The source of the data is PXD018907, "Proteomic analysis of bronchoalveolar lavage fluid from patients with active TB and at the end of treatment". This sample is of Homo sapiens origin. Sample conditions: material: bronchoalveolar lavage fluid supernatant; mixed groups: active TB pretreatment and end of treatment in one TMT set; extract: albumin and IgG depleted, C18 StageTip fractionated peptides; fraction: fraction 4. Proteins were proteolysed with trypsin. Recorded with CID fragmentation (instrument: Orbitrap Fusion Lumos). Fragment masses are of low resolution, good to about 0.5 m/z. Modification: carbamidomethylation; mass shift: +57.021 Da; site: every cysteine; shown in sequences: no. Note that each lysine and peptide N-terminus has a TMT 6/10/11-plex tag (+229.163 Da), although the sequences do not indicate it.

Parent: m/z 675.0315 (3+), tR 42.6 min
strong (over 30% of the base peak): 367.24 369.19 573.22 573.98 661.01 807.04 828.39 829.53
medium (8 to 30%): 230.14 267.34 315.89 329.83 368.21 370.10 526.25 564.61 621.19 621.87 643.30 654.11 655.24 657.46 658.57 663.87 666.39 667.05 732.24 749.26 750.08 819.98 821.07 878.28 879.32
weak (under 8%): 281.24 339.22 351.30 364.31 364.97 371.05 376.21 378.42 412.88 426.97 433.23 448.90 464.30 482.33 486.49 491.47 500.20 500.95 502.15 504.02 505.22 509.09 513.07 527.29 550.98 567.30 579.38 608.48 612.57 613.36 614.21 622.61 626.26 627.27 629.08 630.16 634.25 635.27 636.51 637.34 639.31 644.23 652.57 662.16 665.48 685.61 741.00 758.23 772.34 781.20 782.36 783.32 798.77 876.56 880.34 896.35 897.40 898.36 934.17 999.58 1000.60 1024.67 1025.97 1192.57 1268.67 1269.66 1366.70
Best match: HPPPPPFQNQQR[Deamidated]PPR
Chance of being right: 90%
Modified residues: citrullination on R12 | Formula: C89[13C]4H140N27[15N]O23 | Explained intensity: 31% | Backbone bonds with an ion: 12 of 14 | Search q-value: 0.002 | Protein match: Proline-rich protein 4 (PRR4, Q16378) | Location: 82-96 | Protein's organism: Homo sapiens | Stretches of unproven order: P6-F7, P14-R15
Assignments:
329.83 b4++
339.22 a1
367.24 b1
368.21 b1 13C
369.19 y3
370.10 y3 13C
448.90 y7++
464.30 b2
500.20 b7++
526.25 y4
564.61 b8++
621.19 b9++
654.11 y5
732.24 y12++
749.26 b11++
782.36 y6
828.39 b12++
876.56 b13++
896.35 y7
999.58 b7
1268.67 y10
1269.66 y10 13C